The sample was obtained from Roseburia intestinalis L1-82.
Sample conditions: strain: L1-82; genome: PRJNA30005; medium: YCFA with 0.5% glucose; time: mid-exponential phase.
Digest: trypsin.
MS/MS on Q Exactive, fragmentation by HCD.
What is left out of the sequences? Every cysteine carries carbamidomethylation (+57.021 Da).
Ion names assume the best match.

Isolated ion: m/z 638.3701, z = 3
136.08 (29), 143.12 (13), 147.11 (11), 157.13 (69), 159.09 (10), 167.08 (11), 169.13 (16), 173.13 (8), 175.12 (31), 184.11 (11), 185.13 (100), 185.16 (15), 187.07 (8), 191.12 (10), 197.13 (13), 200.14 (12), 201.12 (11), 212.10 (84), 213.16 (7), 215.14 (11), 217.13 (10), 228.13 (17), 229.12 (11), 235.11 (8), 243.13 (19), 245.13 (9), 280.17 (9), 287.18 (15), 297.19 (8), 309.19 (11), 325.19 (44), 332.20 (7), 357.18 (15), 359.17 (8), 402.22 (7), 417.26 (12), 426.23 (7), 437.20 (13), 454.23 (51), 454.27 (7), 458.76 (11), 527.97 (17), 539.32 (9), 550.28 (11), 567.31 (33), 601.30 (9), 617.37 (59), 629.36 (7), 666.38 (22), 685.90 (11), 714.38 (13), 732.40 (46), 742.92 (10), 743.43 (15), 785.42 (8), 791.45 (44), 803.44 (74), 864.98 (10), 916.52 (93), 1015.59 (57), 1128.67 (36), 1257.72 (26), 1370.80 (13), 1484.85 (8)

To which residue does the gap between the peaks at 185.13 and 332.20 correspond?
Spacing 147.07 -> phenylalanine (F), residue mass 147.07.

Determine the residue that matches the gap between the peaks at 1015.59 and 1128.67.
That is a gap of 113.08, so it matches leucine or isoleucine (L/I) (residue mass 113.08).

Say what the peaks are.
175.12 -> y1; 417.26 -> y3; 617.37 -> y5; 309.19 -> y5++; 732.40 -> y6; 803.44 -> y7; 402.22 -> y7++; 916.52 -> y8; 458.76 -> y8++; 1015.59 -> y9; 1128.67 -> y10; 1257.72 -> y11; 629.36 -> y11++; 1370.80 -> y12; 685.90 -> y12++; 1484.85 -> y13; 742.92 -> y13++; 791.45 -> y14++; 527.97 -> y14+++; 864.98 -> y15++; 185.13 -> b2; 332.20 -> b3; 785.42 -> b7; 157.13 -> a2; 173.13 -> int. SL-CO; 184.11 -> int. PN-CO; 185.16 -> int. LV-CO; 187.07 -> int. AD; 200.14 -> int. NL-CO; 201.12 -> int. SL; 212.10 -> int. PN; 213.16 -> int. LV; 215.14 -> int. LE-CO; 217.13 -> int. FP-CO; 228.13 -> int. NL; 243.13 -> int. LE; 245.13 -> int. FP; 325.19 -> int. PNL; 357.18 -> int. NLE; 359.17 -> int. FPN; 454.23 -> int. PNLE; 567.31 -> int. PNLEL; 666.38 -> int. PNLELV; 743.43 -> y13++ iso1

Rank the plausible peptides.
  IAFPNLELVLADSLNKR	very high